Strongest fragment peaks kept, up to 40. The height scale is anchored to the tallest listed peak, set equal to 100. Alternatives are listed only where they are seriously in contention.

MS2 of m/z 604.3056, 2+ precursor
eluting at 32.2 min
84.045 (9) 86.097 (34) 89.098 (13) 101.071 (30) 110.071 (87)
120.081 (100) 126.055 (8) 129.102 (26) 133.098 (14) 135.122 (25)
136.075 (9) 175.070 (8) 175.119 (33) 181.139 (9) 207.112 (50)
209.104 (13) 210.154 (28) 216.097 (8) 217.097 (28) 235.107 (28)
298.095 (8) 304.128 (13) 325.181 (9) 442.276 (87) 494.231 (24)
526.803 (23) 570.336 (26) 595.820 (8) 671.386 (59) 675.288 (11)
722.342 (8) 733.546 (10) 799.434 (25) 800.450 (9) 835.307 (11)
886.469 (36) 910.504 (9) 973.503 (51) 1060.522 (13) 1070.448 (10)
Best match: FSSSQTQPAVR
Est. probability: 99%
Elemental formula: C51H82N16O18
Calculated mass: 1206.5993 Da
Protein: Disabled homolog 2 (DAB2, P98082)
Position in protein: 366-376
Precursor neutral mass: 1206.597 Da
Identified fragments:
ion	m/z
F immonium	120.081
y4+	442.276
y6+	671.386
y9+	973.503
a2+	207.112
y8+	886.469
y1+	175.119
Q immonium	101.071
b2-H2O+	217.097
b2+	235.107
y5+	570.336
y7+	799.434
b3-H2O+	304.128
y10+	1060.522
Q-NH3 immonium	84.045
int. SS	175.070
int. SQ	216.097

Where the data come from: Material from Homo sapiens was analysed. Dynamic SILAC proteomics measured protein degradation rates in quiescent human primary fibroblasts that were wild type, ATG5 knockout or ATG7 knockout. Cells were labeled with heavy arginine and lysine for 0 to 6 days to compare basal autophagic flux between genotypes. Fragmentation method: HCD.